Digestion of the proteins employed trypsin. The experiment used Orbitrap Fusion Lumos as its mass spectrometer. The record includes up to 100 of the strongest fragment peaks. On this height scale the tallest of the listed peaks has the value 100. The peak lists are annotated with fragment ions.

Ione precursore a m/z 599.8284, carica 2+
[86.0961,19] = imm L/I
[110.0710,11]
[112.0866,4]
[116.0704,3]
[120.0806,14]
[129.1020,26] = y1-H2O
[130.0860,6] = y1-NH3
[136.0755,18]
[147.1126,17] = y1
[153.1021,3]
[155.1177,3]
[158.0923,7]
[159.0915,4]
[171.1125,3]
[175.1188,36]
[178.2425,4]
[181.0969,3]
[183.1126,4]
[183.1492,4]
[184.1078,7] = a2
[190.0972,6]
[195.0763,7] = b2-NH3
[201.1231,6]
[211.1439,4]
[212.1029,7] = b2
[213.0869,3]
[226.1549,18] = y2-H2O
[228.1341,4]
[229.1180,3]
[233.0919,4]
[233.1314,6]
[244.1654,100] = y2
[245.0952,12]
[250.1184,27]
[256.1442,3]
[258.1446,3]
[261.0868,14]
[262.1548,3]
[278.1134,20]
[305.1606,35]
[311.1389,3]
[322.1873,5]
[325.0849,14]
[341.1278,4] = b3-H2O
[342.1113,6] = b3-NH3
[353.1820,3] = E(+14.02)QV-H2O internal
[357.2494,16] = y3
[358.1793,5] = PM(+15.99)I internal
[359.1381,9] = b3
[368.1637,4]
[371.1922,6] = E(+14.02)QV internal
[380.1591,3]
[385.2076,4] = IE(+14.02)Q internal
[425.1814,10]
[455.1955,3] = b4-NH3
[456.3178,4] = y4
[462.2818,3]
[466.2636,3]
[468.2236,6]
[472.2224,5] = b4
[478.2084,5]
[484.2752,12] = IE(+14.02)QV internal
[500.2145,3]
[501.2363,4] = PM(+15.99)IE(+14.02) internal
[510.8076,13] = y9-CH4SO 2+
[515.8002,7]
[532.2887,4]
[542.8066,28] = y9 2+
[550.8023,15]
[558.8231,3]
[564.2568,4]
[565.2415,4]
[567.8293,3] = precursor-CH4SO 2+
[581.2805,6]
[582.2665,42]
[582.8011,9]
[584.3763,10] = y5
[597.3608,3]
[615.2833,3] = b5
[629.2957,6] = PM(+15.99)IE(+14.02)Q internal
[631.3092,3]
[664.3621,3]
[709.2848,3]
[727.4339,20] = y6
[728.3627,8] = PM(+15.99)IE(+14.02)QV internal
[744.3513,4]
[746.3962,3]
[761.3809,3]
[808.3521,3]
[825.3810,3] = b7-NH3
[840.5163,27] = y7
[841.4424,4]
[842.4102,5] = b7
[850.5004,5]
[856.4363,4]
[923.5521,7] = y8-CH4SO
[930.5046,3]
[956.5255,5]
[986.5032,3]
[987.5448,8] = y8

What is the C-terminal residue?
Lysine (K)

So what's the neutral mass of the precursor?
Neutral mass = 2 × (m/z − 1.00728) = 1197.642 Da.

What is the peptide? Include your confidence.
NPM(+15.99)IE(+14.02)QVLPK
Chance of being right: 0.90

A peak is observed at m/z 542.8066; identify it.
The peak at m/z 542.8066 belongs to y9 2+, i.e. the last 9 residues (PMIEQVLPK), charge 2+.

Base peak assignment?
The m/z 244.1654 peak is y2, meaning the last 2 residues (PK), charge 1+.